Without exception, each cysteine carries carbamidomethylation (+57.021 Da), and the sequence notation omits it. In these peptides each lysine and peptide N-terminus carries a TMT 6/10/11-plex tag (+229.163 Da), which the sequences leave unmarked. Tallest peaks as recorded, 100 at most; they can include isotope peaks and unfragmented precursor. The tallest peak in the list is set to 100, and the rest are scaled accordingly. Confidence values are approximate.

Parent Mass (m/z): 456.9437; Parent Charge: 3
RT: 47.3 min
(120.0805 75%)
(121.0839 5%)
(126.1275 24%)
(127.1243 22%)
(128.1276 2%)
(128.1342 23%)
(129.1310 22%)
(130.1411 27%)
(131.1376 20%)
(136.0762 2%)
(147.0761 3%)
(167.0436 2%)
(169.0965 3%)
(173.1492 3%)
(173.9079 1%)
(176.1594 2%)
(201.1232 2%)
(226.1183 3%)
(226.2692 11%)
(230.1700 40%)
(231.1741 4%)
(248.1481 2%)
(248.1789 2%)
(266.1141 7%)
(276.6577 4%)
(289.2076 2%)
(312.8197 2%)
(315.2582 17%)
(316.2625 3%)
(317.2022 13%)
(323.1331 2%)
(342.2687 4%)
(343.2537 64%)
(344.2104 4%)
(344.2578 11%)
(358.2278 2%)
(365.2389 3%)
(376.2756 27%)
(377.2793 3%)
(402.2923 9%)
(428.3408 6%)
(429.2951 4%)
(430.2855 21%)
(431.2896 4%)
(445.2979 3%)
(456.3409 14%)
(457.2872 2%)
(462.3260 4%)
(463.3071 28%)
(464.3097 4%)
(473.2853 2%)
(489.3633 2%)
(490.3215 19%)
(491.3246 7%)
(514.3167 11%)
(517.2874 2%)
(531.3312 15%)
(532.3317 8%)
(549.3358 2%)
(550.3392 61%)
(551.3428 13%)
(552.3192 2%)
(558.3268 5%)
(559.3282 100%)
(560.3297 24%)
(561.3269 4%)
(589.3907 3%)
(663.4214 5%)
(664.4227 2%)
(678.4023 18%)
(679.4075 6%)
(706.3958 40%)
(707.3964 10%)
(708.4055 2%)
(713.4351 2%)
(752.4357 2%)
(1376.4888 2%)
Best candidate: SIEFLSSK (99%)
Modified residues: only the fixed ones | Bond coverage: 7 of 7 | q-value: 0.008 | Protein's organism: Homo sapiens | Precursor neutral mass: 1367.809 Da
Peak identities: 376.28 y1, 463.31 y2, 550.34 y3, 663.42 y4, 317.20 b1, 430.29 b2, 559.33 b3, 706.40 b4, 445.30 y2-H2O, 532.33 y3-H2O, 289.21 a1, 402.29 a2, 531.33 a3, 678.40 a4, 201.12 LS internal, 120.08 immonium F, 230.17 cleaved tag, 126.13 reporter, 127.12 reporter, 128.13 reporter, 128.13 reporter, 129.13 reporter, 130.14 reporter, 131.14 reporter, 121.08 immonium F isotope, 231.17 cleaved tag isotope, 377.28 y1 isotope, 431.29 b2 isotope, 464.31 y2 isotope, 551.34 y3 isotope, 560.33 b3 isotope, 664.42 y4 isotope, 679.41 a4 isotope, 707.40 b4 isotope, 708.41 b4 2nd isotope

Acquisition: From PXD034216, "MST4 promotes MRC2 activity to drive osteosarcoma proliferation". In terms of species, the sample is from Homo sapiens. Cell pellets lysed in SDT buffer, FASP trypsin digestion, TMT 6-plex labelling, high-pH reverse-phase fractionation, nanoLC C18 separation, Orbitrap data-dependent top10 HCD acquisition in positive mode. The proteins were cleaved with trypsin. Which instrument and fragmentation? Orbitrap Fusion and HCD.